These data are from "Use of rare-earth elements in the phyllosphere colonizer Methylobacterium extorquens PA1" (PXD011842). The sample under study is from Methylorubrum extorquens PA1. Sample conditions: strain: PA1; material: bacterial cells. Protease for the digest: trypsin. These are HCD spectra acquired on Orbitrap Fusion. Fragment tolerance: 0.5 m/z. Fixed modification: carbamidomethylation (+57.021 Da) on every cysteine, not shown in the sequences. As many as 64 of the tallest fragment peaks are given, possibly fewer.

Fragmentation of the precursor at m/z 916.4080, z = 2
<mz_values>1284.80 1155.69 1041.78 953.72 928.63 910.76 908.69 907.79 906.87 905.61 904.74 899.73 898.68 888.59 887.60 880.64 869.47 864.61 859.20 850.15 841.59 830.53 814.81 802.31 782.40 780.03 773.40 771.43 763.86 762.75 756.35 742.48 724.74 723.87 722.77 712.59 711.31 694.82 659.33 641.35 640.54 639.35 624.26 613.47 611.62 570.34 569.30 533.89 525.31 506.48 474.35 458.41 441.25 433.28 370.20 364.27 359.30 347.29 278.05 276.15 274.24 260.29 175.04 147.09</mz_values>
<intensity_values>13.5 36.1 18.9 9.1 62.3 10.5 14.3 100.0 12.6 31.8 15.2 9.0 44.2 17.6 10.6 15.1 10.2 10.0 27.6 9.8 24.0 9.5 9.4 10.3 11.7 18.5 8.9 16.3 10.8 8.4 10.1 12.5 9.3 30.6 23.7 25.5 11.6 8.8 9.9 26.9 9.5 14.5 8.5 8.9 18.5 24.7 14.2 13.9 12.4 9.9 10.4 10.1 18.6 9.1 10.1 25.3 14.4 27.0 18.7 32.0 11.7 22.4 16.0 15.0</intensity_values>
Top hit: DGTNCENLSETHDVIK
Confidence: 99%
Other possibilities: -
Modified residues: only the fixed ones; Precursor mass error: -2.2 ppm; Explained intensity: 40%; Backbone bonds with an ion: 14 of 15; Organism: Methylorubrum extorquens; Precursor neutral mass: 1830.801 Da; Order not shown by the fragments: N4-C5
Peak labels:
907.79  prec-H2O^2
928.63  y8
1155.69  y10
859.20  y15^2
712.59  y6
841.59  y7
260.29  y2
1041.78  y9
611.62  y5
780.03  y13^2
147.09  y1
359.30  y3
1284.80  y11
274.24  b3
474.35  y4
370.20  b4-H2O
659.33  b6-H2O
830.53  y14^2
773.40  b7-H2O